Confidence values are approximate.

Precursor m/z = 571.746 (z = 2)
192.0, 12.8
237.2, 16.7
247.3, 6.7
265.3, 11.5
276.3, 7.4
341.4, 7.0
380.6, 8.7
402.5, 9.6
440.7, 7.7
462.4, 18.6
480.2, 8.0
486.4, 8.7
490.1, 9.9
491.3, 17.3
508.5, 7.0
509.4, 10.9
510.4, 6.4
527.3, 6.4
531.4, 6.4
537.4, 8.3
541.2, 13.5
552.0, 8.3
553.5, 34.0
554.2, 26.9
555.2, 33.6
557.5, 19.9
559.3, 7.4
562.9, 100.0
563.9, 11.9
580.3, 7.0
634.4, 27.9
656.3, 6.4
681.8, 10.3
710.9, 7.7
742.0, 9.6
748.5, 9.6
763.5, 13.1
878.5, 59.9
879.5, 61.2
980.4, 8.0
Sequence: YTDEATGEEK, confident, 99%
Chemical formula: C47H71N11O22
Calculated mass: 1141.4775 Da
Backbone bonds with an ion: 6 of 9
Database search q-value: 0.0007
Neutral mass: 1141.477 Da
Stretches of unproven order: Y1-T2, G7-E8, E9-K10
Ions assigned: 276.3 -> y_2; 462.4 -> y_4; 634.4 -> y_6; 763.5 -> y_7; 878.5 -> y_8; 265.3 -> b_2; 509.4 -> b_4; 580.3 -> b_5; 247.3 -> b_2-H2O; 491.3 -> b_4-H2O; 237.2 -> a_2; 562.9 -> p-H2O^2+

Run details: The study's record names Bathymodiolus thermophilus and Bathymodiolus azoricus. Recorded for this sample: material: gill tissue. The enzyme used for digestion was trypsin. Low-resolution MS/MS; allow 0.5 m/z on fragment masses.